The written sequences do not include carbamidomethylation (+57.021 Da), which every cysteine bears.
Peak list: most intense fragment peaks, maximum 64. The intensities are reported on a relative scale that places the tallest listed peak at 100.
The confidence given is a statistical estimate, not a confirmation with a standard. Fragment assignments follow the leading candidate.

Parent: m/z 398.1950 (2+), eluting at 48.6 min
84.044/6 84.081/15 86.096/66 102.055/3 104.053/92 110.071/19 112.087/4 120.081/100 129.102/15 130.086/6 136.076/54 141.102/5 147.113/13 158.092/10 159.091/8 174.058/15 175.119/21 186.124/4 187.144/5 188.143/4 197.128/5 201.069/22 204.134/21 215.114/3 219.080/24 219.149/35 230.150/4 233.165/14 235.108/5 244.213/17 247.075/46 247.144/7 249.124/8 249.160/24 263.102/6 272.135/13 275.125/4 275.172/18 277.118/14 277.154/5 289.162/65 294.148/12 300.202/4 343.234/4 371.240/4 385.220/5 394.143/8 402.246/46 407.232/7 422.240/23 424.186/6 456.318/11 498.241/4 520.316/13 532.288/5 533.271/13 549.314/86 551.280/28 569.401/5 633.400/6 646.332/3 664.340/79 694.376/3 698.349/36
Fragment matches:
- 175.12: y1+ +R
- 289.16: y3+ +GG
- 402.25: y4+ +I
- 549.31: y5+ +F
- 664.34: y6+ +D
- 247.08: b2+ +MD
- 394.14: b3+ +F
- 158.09: y1-NH3+
- 215.11: y2-NH3+
- 272.14: y3-NH3+
- 385.22: y4-NH3+
- 532.29: y5-NH3+
- 646.33: y6-H2O+
- 219.08: a2+
- 235.11: internal DF-CO
- 263.10: internal DF
- 86.10: immonium L/I
- 104.05: immonium M
- 112.09: immonium R-NH3
- 120.08: immonium F
Sequence: MDFIGGR
Confidence in the match: firm
Other possibilities: nothing close
PTMs: none | Elemental formula: C34H54N10O10S | Mass error: +1.2 ppm | Explained intensity: 56% | Bonds covered: 5 of 6 | Measured neutral mass: 794.375 Da | Residues whose order the peaks leave open: none

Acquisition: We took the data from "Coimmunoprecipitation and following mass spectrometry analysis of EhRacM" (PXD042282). The sample was taken from Entamoeba histolytica HM-1:IMSS. Recorded for this sample: strain: HM-1:IMSS; material: trophozoites; genotype: empty vector (pEhEx-HA mock); treatment: DSP crosslinking; medium: BIS medium; extract: anti-HA co-immunoprecipitation eluate. The proteins had been digested by trypsin. Instrument | Orbitrap Fusion Lumos.